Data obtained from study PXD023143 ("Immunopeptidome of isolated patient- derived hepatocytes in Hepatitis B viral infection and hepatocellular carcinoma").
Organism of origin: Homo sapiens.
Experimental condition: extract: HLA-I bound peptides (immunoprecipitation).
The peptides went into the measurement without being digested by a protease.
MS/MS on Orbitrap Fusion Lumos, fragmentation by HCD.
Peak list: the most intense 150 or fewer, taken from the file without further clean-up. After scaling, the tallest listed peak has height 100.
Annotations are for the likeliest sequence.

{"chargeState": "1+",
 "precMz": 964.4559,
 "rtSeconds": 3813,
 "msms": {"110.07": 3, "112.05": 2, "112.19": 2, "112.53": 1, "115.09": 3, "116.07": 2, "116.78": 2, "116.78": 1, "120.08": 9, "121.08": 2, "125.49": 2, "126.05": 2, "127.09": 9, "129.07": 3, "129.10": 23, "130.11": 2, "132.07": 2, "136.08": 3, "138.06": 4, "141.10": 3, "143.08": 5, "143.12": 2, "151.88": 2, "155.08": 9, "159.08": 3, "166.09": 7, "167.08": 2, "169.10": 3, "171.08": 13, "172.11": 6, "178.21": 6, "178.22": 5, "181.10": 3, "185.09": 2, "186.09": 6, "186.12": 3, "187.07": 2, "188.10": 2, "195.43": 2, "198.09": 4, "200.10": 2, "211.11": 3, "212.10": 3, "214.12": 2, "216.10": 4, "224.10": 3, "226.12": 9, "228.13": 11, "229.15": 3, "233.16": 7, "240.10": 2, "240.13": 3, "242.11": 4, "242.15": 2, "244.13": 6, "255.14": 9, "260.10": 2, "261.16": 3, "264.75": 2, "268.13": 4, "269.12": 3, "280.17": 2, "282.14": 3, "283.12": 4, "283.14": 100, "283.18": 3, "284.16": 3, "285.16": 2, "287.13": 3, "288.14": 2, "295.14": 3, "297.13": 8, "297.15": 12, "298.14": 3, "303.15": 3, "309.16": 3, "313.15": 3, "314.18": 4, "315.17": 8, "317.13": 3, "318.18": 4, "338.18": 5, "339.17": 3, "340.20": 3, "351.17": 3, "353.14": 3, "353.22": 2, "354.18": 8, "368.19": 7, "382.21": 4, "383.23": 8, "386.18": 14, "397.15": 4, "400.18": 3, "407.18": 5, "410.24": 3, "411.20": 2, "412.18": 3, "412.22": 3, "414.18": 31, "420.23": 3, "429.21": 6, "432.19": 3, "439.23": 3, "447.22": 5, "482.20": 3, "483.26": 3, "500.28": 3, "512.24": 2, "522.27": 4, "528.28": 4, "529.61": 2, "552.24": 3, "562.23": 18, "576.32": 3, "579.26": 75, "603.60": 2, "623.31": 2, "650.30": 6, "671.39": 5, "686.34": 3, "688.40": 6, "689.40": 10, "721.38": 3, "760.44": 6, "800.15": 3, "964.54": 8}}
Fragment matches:
* 283.14 = PGQ internal
* 579.26 = y5
* 414.18 = PGQM internal
* 562.23 = y5-NH3
* 228.13 = b2
* 120.08 = imm(F)
* 226.12 = APG internal
* 354.18 = APGQ internal
* 297.13 = y2
* 315.17 = b3
* 166.09 = y1
* 368.19 = b4-H2O
* 650.30 = y6
* 407.18 = y3-H2O
* 522.27 = b6-H2O
* 287.13 = QSA internal
* 317.13 = GQM internal
* 313.15 = SAPG internal
* 269.12 = QSA-H2O internal
* 482.20 = y4
* 483.26 = b5
* 121.08 = imm(F) isotope
Rank 1: VQSAPGQMF
Assignment confidence: 99%
Modifications: none; Theoretical neutral mass: 963.4484 Da; Precursor mass error: +0.2 ppm; Matched intensity: 44%; Cleavages seen: 6 of 8; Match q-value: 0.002; Protein: Galectin-9 (LGALS9, O00182); Protein's organism: Homo sapiens; Neutral mass: 963.449 Da